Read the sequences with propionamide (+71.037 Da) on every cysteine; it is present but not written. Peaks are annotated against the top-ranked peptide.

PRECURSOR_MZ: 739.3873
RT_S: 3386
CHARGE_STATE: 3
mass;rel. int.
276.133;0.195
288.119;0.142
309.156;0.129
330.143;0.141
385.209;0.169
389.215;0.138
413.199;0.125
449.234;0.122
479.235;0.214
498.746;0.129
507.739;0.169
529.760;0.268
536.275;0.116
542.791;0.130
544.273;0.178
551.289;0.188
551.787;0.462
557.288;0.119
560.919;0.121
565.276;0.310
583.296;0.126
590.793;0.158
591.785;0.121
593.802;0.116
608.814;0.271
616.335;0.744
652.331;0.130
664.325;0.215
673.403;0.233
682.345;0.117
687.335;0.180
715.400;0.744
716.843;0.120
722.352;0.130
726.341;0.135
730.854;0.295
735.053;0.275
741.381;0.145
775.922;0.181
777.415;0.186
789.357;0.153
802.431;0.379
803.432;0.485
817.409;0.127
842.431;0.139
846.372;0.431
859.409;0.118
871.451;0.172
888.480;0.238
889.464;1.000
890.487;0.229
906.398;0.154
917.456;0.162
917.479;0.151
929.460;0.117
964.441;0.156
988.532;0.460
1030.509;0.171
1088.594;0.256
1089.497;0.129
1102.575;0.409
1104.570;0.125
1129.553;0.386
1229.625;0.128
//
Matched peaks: y_3 449.234, y_4 536.275, y_5 664.325, y_6 777.415, y_6++ 389.215, y_7 890.487, y_9 1102.575, y_9++ 551.787, y_10++ 608.814, y_11++ 652.331, y_9-H2O++ 542.791, y_12-NH3++ 687.335, y_13-NH3++ 730.854
Peptide call: ALPVSGTLSSSNPDLLQSHHR 90%
Monoisotopic mass: 2215.1345 Da
Protein's organism: Homo sapiens
Measured neutral mass: 2215.140 Da
Termini: one end was not made by the enzyme
Residues whose order the peaks leave open: A1-S10, P13-D14, H19-R21

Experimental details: Taxonomy: Homo sapiens. Conditions of this sample: material: cerebral cortex; clinical group: chronic traumatic encephalopathy; extract: sarkosyl-insoluble fraction. Proteolysis was carried out with trypsin. The instrument used was timsTOF Pro.